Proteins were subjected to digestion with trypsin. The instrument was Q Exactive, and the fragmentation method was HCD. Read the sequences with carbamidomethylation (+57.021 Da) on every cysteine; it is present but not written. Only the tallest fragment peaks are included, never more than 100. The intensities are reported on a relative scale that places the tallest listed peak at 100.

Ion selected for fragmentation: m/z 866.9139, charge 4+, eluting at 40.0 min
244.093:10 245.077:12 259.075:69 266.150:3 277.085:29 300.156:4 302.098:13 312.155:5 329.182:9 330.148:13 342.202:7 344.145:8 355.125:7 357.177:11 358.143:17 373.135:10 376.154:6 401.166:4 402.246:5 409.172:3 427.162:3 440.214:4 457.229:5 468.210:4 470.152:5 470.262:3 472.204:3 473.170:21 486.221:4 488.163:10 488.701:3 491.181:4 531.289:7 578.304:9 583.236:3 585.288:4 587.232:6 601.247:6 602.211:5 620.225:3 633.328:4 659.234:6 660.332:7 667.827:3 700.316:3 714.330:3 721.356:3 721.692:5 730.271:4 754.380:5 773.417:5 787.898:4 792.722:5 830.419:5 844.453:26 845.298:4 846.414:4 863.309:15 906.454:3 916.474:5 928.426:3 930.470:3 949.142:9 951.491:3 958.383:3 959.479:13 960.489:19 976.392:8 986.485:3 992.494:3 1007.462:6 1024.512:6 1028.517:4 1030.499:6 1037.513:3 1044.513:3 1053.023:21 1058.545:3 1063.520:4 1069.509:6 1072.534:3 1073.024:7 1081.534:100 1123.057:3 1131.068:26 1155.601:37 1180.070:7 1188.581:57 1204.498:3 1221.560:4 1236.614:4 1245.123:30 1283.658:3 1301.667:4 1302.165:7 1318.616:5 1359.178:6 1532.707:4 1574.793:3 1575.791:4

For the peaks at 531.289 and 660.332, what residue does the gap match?
The residue matching the gap of 129.043 is glutamate (E), residue mass 129.043.

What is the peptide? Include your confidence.
EM[Oxidation]VDEGADIIDVGGESTRPGHQPVDALEEINR
Confidence: almost certain, 99%
Alternatives: none

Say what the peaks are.
internal-GAD (244.093), internal-DE (245.077), b(2)-H2O (259.075), y(4)²⁺ (266.150), b(2) (277.085), internal-ADI (300.156), internal-DEG (302.098), b(3)-CH4SO (312.155), internal-DII (342.202), internal-VDE (344.145), internal-EIN (357.177), b(3)-H2O (358.143), internal-DEGA (373.135), b(3) (376.154), internal-VDEG (401.166), y(3) (402.246), internal-QPVD (440.214), internal-DIID (457.229), b(4)-H2O (473.170), internal-EEIN (486.221), b(4) (491.181), y(4) (531.289), y(10)²⁺ (578.304), b(5)-H2O (602.211), b(5) (620.225), y(11)-H2O²⁺ (633.328), b(6)-H2O (659.234), y(5) (660.332), y(20)³⁺ (721.356), y(20)³⁺ 13C (721.692), b(7)-H2O (730.271), y(21)³⁺ (754.380), y(6) (773.417), y(14)²⁺ (787.898), y(22)³⁺ (792.722), y(23)³⁺ (830.419), y(7) (844.453), b(8)-H2O (845.298), b(8) (863.309), y(25)³⁺ (906.454), y(16)²⁺ (916.474), y(27)³⁺ (949.142), b(9)-H2O (958.383), y(8) (959.479), b(9) (976.392), y(18)²⁺ (1024.512), y(29)³⁺ (1030.499), y(19)-NH3²⁺ (1044.513), y(19)²⁺ (1053.023), y(9) (1058.545), y(30)³⁺ (1063.520), y(20)-H2O²⁺ (1072.534), y(20)-NH3²⁺ (1073.024), y(20)²⁺ (1081.534), y(21)²⁺ (1131.068), y(10) (1155.601), y(22)-NH3²⁺ (1180.070), y(22)²⁺ (1188.581), b(11) (1204.498), y(23)-NH3²⁺ (1236.614), y(23)²⁺ (1245.123), y(11) (1283.658), y(24)²⁺ (1301.667), y(24)²⁺ 13C (1302.165), y(25)²⁺ (1359.178), y(14) (1574.793), y(14) 13C (1575.791)